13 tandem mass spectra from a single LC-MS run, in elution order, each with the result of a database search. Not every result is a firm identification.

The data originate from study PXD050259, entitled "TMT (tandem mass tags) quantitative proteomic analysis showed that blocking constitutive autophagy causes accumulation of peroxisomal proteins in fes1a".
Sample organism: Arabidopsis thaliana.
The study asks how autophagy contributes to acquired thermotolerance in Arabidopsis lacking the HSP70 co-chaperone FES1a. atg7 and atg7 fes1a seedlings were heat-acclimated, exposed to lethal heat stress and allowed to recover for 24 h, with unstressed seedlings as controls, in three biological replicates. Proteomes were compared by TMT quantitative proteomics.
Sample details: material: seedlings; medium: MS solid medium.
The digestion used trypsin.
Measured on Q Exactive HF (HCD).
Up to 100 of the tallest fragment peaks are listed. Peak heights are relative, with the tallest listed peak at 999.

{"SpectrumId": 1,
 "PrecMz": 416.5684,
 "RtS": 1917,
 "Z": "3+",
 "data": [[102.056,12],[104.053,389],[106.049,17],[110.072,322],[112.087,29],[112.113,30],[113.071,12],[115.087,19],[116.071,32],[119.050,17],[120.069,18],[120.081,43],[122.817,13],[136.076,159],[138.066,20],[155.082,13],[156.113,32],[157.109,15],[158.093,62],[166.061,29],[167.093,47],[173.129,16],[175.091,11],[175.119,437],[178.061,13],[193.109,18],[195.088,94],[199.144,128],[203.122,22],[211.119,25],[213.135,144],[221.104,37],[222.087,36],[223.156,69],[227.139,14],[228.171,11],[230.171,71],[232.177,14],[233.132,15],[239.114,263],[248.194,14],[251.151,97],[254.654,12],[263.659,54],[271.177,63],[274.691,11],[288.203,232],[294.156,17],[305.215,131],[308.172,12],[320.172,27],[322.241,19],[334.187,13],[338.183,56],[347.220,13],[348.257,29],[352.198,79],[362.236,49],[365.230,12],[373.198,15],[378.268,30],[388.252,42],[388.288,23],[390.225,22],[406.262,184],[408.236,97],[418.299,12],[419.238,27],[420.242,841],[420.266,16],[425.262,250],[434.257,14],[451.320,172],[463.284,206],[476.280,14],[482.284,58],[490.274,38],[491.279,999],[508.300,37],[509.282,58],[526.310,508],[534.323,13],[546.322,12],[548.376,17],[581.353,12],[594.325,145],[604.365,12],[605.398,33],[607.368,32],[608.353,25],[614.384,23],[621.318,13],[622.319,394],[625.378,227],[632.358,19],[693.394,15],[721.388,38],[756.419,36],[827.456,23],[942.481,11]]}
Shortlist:
1) (tmtpro)-DAMVTHLR via the M+1 peak, probability 0.99
PTMs: a TMTpro tag on the N-terminus
Order not fixed by the main ion series: none
What each peak is: immonium M = 104.05; immonium H = 110.07; immonium R-NH3 = 112.09; y1-H2O = 157.11; y1-NH3 = 158.09; y1 = 175.12; internal TH-CO = 211.12; y3^2 = 213.14; internal TH-H2O = 221.10; internal HL-CO = 223.16; internal TH = 239.11; internal HL = 251.15; y4-H2O^2 = 254.65; y4^2 = 263.66; y2-NH3 = 271.18; y2 = 288.20; whole tag = 305.22; internal VTH-H2O = 320.17; internal THL-H2O = 334.19; internal VTH = 338.18; internal THL = 352.20; y3-NH3 = 408.24; b1 = 420.24; y3 = 425.26; a2 = 463.28; b2 = 491.28; y4-H2O = 508.30; y4-NH3 = 509.28; y4 = 526.31; a3 = 594.33; y5-H2O = 607.37; y5-NH3 = 608.35; b3 = 622.32; y5 = 625.38; a4 = 693.39; b4 = 721.39; y6 = 756.42; y7 = 827.46

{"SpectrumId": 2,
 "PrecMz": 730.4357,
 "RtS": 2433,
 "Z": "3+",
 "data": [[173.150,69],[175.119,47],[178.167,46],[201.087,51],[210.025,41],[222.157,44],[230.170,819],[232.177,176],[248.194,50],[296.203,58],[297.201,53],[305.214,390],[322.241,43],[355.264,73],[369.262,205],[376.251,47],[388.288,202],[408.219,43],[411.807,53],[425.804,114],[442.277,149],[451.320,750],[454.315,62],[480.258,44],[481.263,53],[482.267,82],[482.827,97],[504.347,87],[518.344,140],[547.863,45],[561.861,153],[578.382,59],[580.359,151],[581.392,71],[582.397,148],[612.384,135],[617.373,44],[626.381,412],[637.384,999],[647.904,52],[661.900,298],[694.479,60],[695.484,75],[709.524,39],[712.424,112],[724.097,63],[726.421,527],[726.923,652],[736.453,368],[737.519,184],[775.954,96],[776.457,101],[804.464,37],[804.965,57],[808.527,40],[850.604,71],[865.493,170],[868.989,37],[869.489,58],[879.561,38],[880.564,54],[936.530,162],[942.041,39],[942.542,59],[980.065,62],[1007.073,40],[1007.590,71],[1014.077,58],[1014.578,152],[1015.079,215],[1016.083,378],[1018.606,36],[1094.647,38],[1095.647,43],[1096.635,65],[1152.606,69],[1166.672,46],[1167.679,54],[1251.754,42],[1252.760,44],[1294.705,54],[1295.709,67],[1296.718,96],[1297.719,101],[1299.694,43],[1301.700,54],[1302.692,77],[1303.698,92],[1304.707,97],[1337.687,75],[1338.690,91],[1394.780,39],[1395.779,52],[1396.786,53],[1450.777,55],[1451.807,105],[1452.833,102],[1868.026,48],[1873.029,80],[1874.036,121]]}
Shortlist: unknown

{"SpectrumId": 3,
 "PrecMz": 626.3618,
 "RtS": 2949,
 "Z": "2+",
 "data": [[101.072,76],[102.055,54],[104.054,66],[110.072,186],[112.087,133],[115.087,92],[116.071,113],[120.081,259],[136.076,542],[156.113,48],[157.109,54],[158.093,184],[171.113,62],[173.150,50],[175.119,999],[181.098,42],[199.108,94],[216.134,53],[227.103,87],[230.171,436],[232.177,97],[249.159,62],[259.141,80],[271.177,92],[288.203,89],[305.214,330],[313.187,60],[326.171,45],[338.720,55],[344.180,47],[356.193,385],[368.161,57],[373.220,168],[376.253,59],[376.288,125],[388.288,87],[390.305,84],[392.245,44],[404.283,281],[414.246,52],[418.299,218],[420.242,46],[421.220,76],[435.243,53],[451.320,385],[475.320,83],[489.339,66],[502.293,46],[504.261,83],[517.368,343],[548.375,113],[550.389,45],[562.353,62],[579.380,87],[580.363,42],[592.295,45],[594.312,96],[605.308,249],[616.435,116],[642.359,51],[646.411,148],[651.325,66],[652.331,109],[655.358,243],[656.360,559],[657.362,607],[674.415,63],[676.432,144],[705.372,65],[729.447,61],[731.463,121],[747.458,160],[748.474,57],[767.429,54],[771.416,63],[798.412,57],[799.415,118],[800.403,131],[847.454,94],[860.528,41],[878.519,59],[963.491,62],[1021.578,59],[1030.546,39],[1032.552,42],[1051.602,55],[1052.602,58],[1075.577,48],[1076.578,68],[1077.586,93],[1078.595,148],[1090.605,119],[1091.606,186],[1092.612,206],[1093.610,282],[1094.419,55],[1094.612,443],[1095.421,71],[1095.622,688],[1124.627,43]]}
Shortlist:
1) (tmtpro)-VLETMPTR via the M+1 peak, probability 0.99
PTMs: a TMTpro tag on the N-terminus
Order not fixed by the main ion series: P6-T7
What each peak is: immonium E = 102.06; immonium M = 104.05; immonium R-NH3 = 112.09; y1-H2O = 157.11; y1-NH3 = 158.09; y1 = 175.12; y2-NH3 = 259.14; whole tag = 305.21; internal LET-H2O = 326.17; internal LET = 344.18; y3-NH3 = 356.19; y3 = 373.22; a1 = 376.29; b1 = 404.28; y4 = 504.26; b2 = 517.37; y5 = 605.31; b3 = 646.41; b4-H2O = 729.45; b4 = 747.46

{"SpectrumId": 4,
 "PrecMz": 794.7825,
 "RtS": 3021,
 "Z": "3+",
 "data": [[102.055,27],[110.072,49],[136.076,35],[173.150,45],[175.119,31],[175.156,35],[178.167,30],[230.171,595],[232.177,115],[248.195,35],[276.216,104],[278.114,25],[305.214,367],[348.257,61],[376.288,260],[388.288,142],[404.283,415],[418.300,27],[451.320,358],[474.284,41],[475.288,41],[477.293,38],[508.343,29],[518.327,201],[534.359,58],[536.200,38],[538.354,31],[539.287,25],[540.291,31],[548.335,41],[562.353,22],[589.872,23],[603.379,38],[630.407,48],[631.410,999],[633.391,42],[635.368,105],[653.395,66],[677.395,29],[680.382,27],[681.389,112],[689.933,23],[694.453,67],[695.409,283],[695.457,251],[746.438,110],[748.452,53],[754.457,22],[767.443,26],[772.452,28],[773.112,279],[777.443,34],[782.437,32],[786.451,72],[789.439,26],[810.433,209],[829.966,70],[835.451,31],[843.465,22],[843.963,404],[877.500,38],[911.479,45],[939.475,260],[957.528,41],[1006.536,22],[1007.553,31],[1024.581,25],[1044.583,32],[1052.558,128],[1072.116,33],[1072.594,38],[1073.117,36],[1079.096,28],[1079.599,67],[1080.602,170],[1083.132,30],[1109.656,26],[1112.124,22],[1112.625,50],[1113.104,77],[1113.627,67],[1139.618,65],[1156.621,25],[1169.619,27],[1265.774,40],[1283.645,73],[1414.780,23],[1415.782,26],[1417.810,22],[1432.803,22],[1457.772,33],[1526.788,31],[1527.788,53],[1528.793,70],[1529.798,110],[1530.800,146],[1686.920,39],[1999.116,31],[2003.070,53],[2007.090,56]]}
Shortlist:
1) (tmtpro)-VNYEEISK(tmtpro)DPM(ox)K(tmtpro) via the M+1 peak, probability 0.99
PTMs: a TMTpro tag on the N-terminus, a TMTpro tag on K8, oxidation on M11 and a TMTpro tag on K12
Order not fixed by the main ion series: S7-K8, P10-M11
What each peak is: immonium E = 102.06; immonium Y = 136.08; whole tag = 305.21; a1 = 376.29; b1 = 404.28; y1 = 451.32; b2 = 518.33; y2-CH4SO = 534.36; internal NYEE = 536.20; y3-CH4SO = 631.41; internal SK(tmtpro)D = 635.37; a3 = 653.40; y3-H2O = 677.40; b3 = 681.39; y3 = 695.41; y4-CH4SO = 746.44; internal ISK(tmtpro)D = 748.45; parent-CH4SO^3 = 773.11; b8-H2O^2 = 777.44; a4 = 782.44; b8^2 = 786.45; b4 = 810.43; b9-NH3^2 = 835.45; b9^2 = 843.96; a5 = 911.48; b5 = 939.48; b6 = 1052.56; y6-CH4SO = 1265.77; b9 = 1686.92

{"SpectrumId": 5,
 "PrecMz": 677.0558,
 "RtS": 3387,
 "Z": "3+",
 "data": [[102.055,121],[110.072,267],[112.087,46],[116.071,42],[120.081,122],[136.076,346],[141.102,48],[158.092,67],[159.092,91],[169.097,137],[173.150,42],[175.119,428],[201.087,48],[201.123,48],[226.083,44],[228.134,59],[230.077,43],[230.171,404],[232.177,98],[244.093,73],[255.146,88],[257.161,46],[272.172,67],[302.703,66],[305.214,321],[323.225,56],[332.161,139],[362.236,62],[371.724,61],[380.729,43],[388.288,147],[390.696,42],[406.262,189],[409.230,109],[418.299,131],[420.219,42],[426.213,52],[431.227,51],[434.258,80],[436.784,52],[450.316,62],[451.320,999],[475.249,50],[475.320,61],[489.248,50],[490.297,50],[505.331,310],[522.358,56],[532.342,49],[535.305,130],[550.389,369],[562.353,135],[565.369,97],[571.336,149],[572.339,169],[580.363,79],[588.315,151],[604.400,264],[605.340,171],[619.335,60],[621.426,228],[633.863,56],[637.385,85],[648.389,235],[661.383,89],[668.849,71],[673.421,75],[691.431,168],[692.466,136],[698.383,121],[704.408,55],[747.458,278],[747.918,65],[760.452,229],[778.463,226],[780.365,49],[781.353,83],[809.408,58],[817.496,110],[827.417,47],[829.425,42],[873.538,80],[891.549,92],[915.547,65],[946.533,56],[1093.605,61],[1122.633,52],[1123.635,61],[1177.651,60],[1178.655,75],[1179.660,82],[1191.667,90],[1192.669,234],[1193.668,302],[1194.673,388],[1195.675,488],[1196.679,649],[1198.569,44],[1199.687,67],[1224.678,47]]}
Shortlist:
1) (tmtpro)-TVVSSLSDNEAAVK(tmtpro) via the M+1 peak, probability 0.99
PTMs: a TMTpro tag on the N-terminus and a TMTpro tag on K14
Order not fixed by the main ion series: S7-D8, N9-E10
What each peak is: immonium E = 102.06; y3-NH3^2 = 302.70; whole tag = 305.21; b1 = 406.26; y1 = 451.32; b2 = 505.33; y2 = 550.39; b3 = 604.40; y3 = 621.43; b4-H2O = 673.42; b4 = 691.43; y4 = 692.47; b5-H2O = 760.45; b5 = 778.46; b6-H2O = 873.54; b6 = 891.55; b8 = 1093.61

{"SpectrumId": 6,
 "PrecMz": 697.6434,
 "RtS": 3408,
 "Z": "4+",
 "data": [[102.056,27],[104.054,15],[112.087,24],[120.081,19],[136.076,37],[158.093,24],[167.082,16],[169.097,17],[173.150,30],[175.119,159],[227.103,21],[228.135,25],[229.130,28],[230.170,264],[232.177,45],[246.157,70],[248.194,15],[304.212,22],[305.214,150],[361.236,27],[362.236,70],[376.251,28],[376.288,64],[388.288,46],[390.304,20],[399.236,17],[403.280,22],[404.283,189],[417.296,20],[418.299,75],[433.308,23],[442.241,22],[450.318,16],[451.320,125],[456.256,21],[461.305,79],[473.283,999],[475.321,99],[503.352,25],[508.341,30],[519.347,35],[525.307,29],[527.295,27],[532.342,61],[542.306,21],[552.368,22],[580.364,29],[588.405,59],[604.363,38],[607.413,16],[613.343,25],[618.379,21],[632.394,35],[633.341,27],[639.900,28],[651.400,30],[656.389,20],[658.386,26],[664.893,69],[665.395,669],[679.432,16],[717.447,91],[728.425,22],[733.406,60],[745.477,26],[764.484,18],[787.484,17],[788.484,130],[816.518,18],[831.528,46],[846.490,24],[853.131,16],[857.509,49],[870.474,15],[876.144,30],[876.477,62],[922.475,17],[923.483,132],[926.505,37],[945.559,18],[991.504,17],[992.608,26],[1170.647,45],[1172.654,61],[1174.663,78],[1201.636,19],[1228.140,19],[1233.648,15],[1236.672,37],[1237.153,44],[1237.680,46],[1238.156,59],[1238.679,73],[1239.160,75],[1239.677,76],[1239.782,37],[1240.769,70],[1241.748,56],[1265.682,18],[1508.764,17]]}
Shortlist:
1) (tmtpro)-GLEELK(tmtpro)NESEQAENK(tmtpro)R via the M+1 peak, probability 0.90
PTMs: a TMTpro tag on the N-terminus, a TMTpro tag on K6 and a TMTpro tag on K15
Order not fixed by the main ion series: N7-E8, S9-E10, Q11-E13
What each peak is: immonium E = 102.06; immonium R-NH3 = 112.09; y1-NH3 = 158.09; y1 = 175.12; y2^2 = 304.21; whole tag = 305.21; y3^2 = 361.24; b1 = 362.24; b2 = 475.32; y6^2 = 525.31; b3 = 604.36; y8^2 = 633.34; b6^2 = 639.90; b4 = 733.41; b5 = 846.49; y8 = 1265.68; y10 = 1508.76

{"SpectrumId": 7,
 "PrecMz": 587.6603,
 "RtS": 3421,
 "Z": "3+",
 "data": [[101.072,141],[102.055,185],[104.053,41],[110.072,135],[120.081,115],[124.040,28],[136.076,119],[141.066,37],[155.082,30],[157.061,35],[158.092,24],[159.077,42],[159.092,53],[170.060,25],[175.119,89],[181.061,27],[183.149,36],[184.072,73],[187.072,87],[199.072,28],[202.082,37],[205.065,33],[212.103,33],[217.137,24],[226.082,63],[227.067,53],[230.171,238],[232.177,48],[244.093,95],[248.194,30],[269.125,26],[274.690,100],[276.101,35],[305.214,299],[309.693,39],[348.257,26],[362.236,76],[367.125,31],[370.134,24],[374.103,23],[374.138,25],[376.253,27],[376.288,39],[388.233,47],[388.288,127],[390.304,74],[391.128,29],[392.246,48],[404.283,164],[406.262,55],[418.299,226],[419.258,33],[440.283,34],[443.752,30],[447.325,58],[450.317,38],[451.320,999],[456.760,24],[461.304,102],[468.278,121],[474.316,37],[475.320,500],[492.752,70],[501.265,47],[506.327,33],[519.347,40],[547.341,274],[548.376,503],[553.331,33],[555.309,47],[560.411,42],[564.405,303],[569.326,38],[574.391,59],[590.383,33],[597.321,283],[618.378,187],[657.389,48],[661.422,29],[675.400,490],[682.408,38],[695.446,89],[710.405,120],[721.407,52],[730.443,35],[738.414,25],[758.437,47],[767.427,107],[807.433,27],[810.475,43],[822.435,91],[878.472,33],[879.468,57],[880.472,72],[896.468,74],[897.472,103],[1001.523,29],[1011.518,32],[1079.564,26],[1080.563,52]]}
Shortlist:
1) (tmtpro)-LEAGM(ox)QDMLK(tmtpro) via the M+1 peak, probability 0.99
PTMs: a TMTpro tag on the N-terminus, oxidation on M5 and a TMTpro tag on K10
Order not fixed by the main ion series: none
What each peak is: immonium Q = 101.07; immonium E = 102.06; immonium M = 104.05; internal AGM(ox) = 276.10; whole tag = 305.21; a1 = 390.30; internal M(ox)QD = 391.13; b1 = 418.30; y1 = 451.32; a2 = 519.35; b2 = 547.34; y2 = 564.41; a3 = 590.38; b3 = 618.38; b4-H2O = 657.39; b4 = 675.40; y3 = 695.45; b5-CH4SO = 758.44; y4 = 810.48; b5 = 822.44; b7-CH4SO = 1001.52

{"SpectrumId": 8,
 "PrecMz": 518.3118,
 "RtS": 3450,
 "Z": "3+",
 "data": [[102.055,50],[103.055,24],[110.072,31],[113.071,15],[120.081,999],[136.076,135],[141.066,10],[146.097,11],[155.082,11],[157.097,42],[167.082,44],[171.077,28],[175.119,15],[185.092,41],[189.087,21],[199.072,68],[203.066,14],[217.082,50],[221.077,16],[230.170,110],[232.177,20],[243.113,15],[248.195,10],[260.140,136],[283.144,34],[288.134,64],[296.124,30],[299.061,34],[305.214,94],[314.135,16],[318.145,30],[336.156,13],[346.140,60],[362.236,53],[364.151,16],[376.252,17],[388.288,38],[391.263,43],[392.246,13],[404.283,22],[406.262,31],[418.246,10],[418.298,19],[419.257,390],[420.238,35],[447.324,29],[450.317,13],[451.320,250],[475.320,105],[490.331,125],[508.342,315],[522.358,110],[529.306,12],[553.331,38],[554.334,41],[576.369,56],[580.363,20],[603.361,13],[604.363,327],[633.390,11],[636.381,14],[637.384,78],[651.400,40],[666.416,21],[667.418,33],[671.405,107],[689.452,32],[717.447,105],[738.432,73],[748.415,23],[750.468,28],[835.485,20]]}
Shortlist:
1) (tmtpro)-GLELPSEAK(tmtpro) via the M+1 peak, probability 0.99
PTMs: a TMTpro tag on the N-terminus and a TMTpro tag on K9
Order not fixed by the main ion series: none
What each peak is: immonium E = 102.06; internal PSE-H2O = 296.12; whole tag = 305.21; internal PSE = 314.14; b1 = 362.24; y5^2 = 418.25; a2 = 447.32; y1 = 451.32; b2 = 475.32; y2 = 522.36; a3 = 576.37; b3 = 604.36; y3-H2O = 633.39; y3 = 651.40; a4 = 689.45; b4 = 717.45; y4 = 738.43; y5 = 835.49

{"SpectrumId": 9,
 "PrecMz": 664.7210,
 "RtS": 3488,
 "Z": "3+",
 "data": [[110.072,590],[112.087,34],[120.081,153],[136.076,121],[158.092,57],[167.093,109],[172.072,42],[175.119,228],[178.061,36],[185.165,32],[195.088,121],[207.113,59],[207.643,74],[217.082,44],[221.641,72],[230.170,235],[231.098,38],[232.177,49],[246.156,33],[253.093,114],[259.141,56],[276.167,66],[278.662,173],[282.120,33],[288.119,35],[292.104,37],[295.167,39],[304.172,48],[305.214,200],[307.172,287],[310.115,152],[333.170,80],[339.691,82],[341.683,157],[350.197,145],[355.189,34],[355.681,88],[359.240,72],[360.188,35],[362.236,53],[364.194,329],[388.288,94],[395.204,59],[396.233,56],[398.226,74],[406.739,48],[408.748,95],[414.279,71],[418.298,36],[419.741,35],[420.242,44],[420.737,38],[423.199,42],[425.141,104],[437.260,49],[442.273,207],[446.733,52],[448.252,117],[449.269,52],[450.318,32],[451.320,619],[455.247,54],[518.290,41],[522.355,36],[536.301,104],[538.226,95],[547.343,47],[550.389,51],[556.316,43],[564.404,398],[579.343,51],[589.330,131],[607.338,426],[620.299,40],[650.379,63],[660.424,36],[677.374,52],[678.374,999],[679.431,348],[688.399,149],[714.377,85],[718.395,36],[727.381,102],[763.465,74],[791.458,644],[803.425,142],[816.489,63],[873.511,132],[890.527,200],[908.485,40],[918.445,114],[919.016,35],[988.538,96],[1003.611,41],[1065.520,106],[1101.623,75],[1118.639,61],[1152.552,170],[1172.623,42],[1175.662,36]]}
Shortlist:
1) (tmtpro)-GSSAALVLDGHDLK(tmtpro) via the M+1 peak, probability 0.99
PTMs: a TMTpro tag on the N-terminus and a TMTpro tag on K14
Order not fixed by the main ion series: none
What each peak is: immonium H = 110.07; internal GH-CO = 167.09; internal GH = 195.09; internal HD = 253.09; whole tag = 305.21; internal DGH = 310.12; b1 = 362.24; y4^2 = 408.75; internal LDGH = 423.20; internal DGHD = 425.14; y5^2 = 437.26; b2 = 449.27; y1 = 451.32; b3-H2O = 518.29; b3 = 536.30; y2 = 564.40; a4 = 579.34; b4-H2O = 589.33; b4 = 607.34; a5 = 650.38; b5 = 678.37; y3 = 679.43; b12^2 = 714.38; a6 = 763.47; b6 = 791.46; y4 = 816.49; y5 = 873.51; b7 = 890.53; y6 = 988.54; b8 = 1003.61; y7 = 1101.62; b9 = 1118.64; b10 = 1175.66

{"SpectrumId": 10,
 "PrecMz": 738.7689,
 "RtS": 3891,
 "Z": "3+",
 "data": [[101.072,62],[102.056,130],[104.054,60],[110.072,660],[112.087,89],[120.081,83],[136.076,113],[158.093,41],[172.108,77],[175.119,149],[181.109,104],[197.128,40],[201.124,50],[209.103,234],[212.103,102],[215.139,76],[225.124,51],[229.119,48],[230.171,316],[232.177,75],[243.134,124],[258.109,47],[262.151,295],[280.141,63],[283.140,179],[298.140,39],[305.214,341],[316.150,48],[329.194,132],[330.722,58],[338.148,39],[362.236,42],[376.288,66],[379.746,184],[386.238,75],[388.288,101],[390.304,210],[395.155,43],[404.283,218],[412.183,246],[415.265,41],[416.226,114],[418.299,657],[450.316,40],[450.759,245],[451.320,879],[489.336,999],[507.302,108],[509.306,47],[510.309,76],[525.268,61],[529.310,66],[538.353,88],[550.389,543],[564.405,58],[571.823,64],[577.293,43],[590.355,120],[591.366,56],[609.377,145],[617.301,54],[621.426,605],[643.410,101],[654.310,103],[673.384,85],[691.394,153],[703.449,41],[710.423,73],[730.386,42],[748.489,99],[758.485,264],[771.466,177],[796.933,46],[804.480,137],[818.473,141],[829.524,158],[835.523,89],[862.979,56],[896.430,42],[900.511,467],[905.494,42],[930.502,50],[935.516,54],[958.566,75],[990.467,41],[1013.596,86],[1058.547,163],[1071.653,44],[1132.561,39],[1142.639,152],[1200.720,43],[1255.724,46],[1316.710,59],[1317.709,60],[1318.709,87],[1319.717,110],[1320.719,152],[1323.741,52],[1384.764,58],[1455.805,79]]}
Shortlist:
1) (tmtpro)-LAPGQEIELEAHAVK(tmtpro) via the M+1 peak, probability 0.99
PTMs: a TMTpro tag on the N-terminus and a TMTpro tag on K15
Order not fixed by the main ion series: P3-G4
What each peak is: immonium Q = 101.07; immonium E = 102.06; immonium H = 110.07; internal AH-CO = 181.11; internal AH = 209.10; internal EI-CO = 215.14; internal EI-H2O = 225.12; internal EI = 243.13; internal QE = 258.11; internal AHA = 280.14; internal PGQ = 283.14; whole tag = 305.21; internal EAH = 338.15; y4^2 = 379.75; a1 = 390.30; internal PGQE = 412.18; y5^2 = 415.27; b1 = 418.30; y1 = 451.32; b2 = 489.34; internal PGQEI = 525.27; y2 = 550.39; y3 = 621.43; b4 = 643.41; internal PGQEIE = 654.31; y4 = 758.49; b5 = 771.47; b12^2 = 796.93; y5 = 829.52; y13^2 = 862.98; b6 = 900.51; y6 = 958.57; b7 = 1013.60; y7 = 1071.65; b8 = 1142.64; b9 = 1255.72; b10 = 1384.76; b11 = 1455.81

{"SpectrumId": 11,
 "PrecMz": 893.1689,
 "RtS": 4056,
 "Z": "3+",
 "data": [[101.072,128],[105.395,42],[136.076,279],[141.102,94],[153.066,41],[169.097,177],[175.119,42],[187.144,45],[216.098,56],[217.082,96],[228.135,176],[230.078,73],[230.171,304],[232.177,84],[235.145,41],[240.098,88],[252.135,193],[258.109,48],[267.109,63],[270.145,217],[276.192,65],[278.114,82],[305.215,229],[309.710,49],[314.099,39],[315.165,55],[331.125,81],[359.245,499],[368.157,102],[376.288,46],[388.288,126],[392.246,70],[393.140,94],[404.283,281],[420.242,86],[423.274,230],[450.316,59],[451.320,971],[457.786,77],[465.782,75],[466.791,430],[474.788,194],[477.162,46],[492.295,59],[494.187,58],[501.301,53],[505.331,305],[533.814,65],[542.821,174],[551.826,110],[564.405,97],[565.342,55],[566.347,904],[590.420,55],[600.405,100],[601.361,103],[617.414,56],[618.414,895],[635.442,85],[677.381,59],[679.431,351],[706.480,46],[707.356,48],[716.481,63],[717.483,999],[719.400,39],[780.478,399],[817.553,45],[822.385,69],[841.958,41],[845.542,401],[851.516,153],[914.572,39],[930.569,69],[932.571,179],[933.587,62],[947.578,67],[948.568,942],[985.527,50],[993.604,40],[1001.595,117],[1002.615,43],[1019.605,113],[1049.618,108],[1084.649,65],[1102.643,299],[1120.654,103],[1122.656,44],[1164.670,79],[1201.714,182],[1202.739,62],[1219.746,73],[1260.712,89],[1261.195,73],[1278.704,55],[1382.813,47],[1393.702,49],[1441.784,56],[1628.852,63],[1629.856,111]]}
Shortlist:
1) (tmtpro)-DATDDK(tmtpro)VTVESAEAALK(tmtpro) via the M+2 peak, probability 0.99
PTMs: a TMTpro tag on the N-terminus, a TMTpro tag on K6 and a TMTpro tag on K17
Order not fixed by the main ion series: A2-D4, K6-V7, T8-E10, S11-E13
What each peak is: whole tag = 305.22; y3-NH3^2 = 309.71; a1 = 392.25; b1 = 420.24; y1 = 451.32; y2 = 564.41; y3-NH3 = 618.41; y3 = 635.44; b7^2 = 677.38; y4 = 706.48; b4 = 707.36; b8-NH3^2 = 719.40; b5 = 822.39; b10^2 = 841.96; b13^2 = 985.53; y7 = 993.60

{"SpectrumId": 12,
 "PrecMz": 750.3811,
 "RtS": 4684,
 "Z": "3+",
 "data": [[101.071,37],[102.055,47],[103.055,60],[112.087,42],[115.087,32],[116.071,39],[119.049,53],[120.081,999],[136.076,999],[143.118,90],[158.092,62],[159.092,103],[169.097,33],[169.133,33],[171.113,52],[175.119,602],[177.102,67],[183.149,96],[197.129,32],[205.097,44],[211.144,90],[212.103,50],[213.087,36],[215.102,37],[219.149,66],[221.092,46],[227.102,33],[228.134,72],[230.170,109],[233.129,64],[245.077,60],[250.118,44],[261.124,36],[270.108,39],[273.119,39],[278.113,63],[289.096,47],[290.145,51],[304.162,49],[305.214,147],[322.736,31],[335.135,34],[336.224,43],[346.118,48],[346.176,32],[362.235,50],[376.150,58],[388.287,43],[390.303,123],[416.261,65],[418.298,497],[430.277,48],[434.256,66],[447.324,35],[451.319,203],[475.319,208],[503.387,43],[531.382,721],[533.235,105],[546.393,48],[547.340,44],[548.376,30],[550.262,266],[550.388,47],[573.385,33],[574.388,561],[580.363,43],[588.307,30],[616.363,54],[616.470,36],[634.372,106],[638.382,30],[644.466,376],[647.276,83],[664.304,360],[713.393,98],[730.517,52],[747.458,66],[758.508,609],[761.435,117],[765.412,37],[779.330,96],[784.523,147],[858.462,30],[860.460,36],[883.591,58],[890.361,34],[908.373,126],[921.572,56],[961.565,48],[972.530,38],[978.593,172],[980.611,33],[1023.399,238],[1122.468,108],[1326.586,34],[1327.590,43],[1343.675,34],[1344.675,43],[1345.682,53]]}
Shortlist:
1) (tmtpro)-LLLNYGFVDEDNPYDR via the M+2 peak, probability 0.99
PTMs: a TMTpro tag on the N-terminus
Order not fixed by the main ion series: P13-Y14
What each peak is: immonium E = 102.06; immonium R-NH3 = 112.09; immonium F = 120.08; immonium Y = 136.08; y1-NH3 = 158.09; y1 = 175.12; internal GF-CO = 177.10; internal GF = 205.10; internal NP = 212.10; internal VD = 215.10; internal YG = 221.09; internal LN = 228.13; internal PY-CO = 233.13; internal DE = 245.08; internal NY-CO = 250.12; internal PY = 261.12; y2-NH3 = 273.12; internal NY = 278.11; y2 = 290.15; whole tag = 305.21; internal NYG = 335.14; internal PYD = 376.15; a1 = 390.30; b1 = 418.30; a2 = 503.39; b2 = 531.38; y4-NH3 = 533.24; y4 = 550.26; a3 = 616.47; b3 = 644.47; y5-NH3 = 647.28; y5 = 664.30; a4 = 730.52; b4 = 758.51; y6 = 779.33; y7-H2O = 890.36; y7 = 908.37; b5 = 921.57; b6-NH3 = 961.57; b6 = 978.59; y8 = 1023.40; y9 = 1122.47

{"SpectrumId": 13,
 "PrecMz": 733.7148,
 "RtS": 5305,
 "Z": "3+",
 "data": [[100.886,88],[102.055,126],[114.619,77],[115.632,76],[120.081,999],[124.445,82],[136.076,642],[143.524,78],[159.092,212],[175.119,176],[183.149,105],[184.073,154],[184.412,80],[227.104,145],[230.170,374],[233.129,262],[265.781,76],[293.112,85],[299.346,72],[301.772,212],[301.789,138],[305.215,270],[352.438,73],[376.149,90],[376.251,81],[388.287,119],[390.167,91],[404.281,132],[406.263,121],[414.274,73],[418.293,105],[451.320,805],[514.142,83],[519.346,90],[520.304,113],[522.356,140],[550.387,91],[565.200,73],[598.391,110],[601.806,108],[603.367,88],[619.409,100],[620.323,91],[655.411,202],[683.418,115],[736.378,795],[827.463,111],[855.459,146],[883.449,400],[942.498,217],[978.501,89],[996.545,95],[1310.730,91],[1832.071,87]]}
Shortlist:
1) (tmtpro)-TNTDFLPYN(deam)GDGFK(tmtpro) via the M+1 peak, probability 0.90
PTMs: a TMTpro tag on the N-terminus, deamidation on N9 and a TMTpro tag on K14
Protein's organism: Arabidopsis thaliana
Order not fixed by the main ion series: T3-D4, P7-Y8, G10-D11
What each peak is: immonium F = 120.08; immonium Y = 136.08; whole tag = 305.22; internal PYN(deam) = 376.15; b1 = 406.26; y1 = 451.32; b2 = 520.30; y2 = 598.39; y8^2 = 601.81; y3 = 655.41; b4 = 736.38; y5 = 827.46; a5 = 855.46; b5 = 883.45; y6 = 942.50; b6 = 996.55